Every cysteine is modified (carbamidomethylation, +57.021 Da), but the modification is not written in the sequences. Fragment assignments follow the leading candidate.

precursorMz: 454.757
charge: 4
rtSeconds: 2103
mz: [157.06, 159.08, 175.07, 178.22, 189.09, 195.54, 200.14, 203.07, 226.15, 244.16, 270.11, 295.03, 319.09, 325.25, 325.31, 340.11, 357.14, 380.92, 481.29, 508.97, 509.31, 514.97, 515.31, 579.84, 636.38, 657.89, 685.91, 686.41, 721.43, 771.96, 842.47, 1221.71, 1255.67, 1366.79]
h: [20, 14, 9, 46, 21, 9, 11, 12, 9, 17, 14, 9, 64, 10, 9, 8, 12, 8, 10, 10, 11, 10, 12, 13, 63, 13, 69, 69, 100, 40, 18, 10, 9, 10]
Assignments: 244.16: y2, 579.84: y9++, 636.38: y10++, 685.91: y11++, 721.43: y12++, 481.29: y12+++, 771.96: y13++, 514.97: y13+++, 159.08: b2, 226.15: y2-H2O, 357.14: b4-H2O, 175.07: int. SD-CO, 203.07: int. SD, 515.31: y13+++ iso1, 686.41: y11++ iso1
Plausible peptides:
1. ASDTAVIRFENVRIPK, 0.90
PTMs: none | Molecular formula: C80H134N24O24 | Calculated monoisotopic mass: 1815.0003 Da | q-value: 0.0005 | Order not fixed by the main ion series: A1-S2, R8-I14, P15-K16

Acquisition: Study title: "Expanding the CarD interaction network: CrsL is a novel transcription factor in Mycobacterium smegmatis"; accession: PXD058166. Sample: Mycolicibacterium smegmatis. The digesting enzyme was trypsin. Spectra were acquired by HCD fragmentation; the instrument was Orbitrap Fusion Lumos.